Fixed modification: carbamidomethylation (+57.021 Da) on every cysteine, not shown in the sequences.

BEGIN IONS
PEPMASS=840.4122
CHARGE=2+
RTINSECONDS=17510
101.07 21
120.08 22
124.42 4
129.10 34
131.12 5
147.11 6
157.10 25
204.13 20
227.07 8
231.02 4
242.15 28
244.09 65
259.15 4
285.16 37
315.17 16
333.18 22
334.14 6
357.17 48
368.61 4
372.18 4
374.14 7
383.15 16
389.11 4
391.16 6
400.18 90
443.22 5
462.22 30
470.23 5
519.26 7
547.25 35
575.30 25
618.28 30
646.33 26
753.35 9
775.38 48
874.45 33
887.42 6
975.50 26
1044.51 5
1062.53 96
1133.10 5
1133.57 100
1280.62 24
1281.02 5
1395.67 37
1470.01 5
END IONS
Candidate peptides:
- (+43.01)-LQDFASTVEALEEGK [secure]
Molecular formula: C72H114N18O28 | Calculated monoisotopic mass: 1678.8050 Da | Error: +2.9 ppm | Cleavages seen: 14 of 14 | Precursor neutral mass: 1678.810 Da | Residues the ladder does not order: none
Interpreted peaks: Q immonium (101.07) | F immonium (120.08) | a1 (129.10) | y1 (147.11) | b1 (157.10) | y2 (204.13) | int. QD (244.09) | b2 (285.16) | y3-H2O (315.17) | y3 (333.18) | int. DFA (334.14) | a3 (372.18) | b3-NH3 (383.15) | b3 (400.18) | y4 (462.22) | a4 (519.26) | b4 (547.25) | y5 (575.30) | b5 (618.28) | y6 (646.33) | y14-H2O 2+ (753.35) | y7 (775.38) | y8 (874.45) | b8-H2O (887.42) | y9 (975.50) | y10-H2O (1044.51) | y10 (1062.53) | y11 (1133.57) | y12 (1280.62) | y13 (1395.67)

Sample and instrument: The sample derives from Homo sapiens. Sample conditions: fraction: 04. Proteolysis was carried out with trypsin. The fragmentation method was HCD.